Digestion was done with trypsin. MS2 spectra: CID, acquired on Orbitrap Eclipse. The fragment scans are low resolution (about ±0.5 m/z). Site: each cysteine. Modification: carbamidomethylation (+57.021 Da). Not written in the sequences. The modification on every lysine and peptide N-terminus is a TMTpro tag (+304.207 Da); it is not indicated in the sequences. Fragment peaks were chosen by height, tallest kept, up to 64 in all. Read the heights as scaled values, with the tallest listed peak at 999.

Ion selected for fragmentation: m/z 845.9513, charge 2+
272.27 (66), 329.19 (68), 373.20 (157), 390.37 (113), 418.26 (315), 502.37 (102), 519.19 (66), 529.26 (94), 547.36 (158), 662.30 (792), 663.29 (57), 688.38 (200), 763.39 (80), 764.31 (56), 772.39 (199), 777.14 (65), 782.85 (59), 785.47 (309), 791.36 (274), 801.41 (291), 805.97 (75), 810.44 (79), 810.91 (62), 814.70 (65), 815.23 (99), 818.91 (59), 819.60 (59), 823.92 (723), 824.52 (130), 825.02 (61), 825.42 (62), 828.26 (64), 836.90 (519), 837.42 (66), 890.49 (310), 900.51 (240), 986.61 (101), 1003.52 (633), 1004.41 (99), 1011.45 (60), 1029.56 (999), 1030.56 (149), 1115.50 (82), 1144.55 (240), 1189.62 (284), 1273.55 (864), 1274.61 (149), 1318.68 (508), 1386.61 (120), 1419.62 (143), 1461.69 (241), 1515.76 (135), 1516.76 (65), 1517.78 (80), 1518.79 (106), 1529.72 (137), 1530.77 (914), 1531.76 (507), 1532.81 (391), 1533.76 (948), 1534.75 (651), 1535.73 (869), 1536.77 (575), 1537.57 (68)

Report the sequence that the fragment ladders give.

Precursor m/z 845.9513, charge 2+, neutral mass 1689.888 Da.

y-ion series, C-terminus onward, starting at 19.018 (water plus a proton):
y2 272.27: +253.25 = perhaps P + R (order unknown)
y3 373.20: +100.93 = T
y4 502.37: +129.17 = E
y5 688.38: +186.01 = W
y6 801.41: +113.03 = L/I
y7 900.51: +99.10 = V
y8 1029.56: +129.05 = E
y9 1144.55: +114.99 = D
y10 1273.55: +129.00 = E
From the final y ion to the whole peptide (MH+): 417.35 = L/I with the terminal +304.21

b ladder from the N-terminus, baseline proton = 1.007:
b1 418.26: +417.25 = L/I with the terminal +304.21
b2 547.36: +129.10 = E
b3 662.30: +114.94 = D
b4 791.36: +129.06 = E
b5 890.49: +99.13 = V
b6 1003.52: +113.03 = L/I
b7 1189.62: +186.10 = W
b8 1318.68: +129.06 = E
b9 1419.62: +100.94 = T
b10 1516.76: +97.14 = P
Last b ion to MH+ minus water: 156.12 = R

Answer: the peptide is IEDEVLWETPR, with calculated mass 1689.890 Da. Note that the steps do not separate L from I.

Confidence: confident
Peak identities:
m/z 1029.56: y8+
m/z 1273.55: y10+
m/z 662.30: b3+
m/z 1003.52: b6+
m/z 836.90: prec-H2O++
m/z 1318.68: b8+
m/z 418.26: b1+
m/z 890.49: b5+
m/z 801.41: y6+
m/z 1189.62: b7+
m/z 791.36: b4+
m/z 900.51: y7+
m/z 1144.55: y9+
m/z 688.38: y5+
m/z 547.36: b2+
m/z 373.20: y3+
m/z 1030.56: y8+ 13C
m/z 1274.61: y10+ 13C
m/z 1419.62: b9+
m/z 390.37: a1+
m/z 502.37: y4+
m/z 1004.41: b6+ 13C
m/z 529.26: b2-H2O+
m/z 763.39: a4+
m/z 519.19: a2+
m/z 272.27: y2+
m/z 1516.76: b10+
m/z 1011.45: y8-H2O+
m/z 663.29: b3+ 13C